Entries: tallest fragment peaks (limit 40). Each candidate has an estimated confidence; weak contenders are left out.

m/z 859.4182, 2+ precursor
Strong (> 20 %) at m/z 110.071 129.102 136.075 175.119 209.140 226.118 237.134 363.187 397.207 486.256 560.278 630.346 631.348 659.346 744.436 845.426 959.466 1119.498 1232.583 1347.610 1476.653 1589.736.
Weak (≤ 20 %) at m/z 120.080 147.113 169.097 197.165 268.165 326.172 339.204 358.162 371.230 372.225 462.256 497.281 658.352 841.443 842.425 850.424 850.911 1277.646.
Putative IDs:
#1 KLEDLC[Carbamidomethyl]NWVGQAER - 99%
Modified residues: carbamidomethylation on C6
Formula: C73H116N22O24S
Monoisotopic mass: 1716.8254 Da
Precursor error: -2.0 ppm
Intensity explained: 39%
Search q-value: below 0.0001
Source protein: Microtubule-actin cross-linking factor 1, isoforms 1/2/3/4 (Macf1, Q9QXZ0)
Position in protein: 3582-3595
Organism: Mus musculus
Order not fixed by the main ion series: G10-E13
Fragment ions:
175.119	y1
358.162	int LED
371.230	b3
486.256	b4
560.278	y5
659.346	y6
845.426	y7
850.911	precursor-NH3^2+
959.466	y8
1119.498	y9
1232.583	y10
1347.610	y11
1476.653	y12
1589.736	y13

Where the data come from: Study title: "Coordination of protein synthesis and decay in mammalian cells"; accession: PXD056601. Species of origin: Mus musculus. Proteins were proteolysed with trypsin. Fragmentation: HCD; instrument: Orbitrap Exploris 480.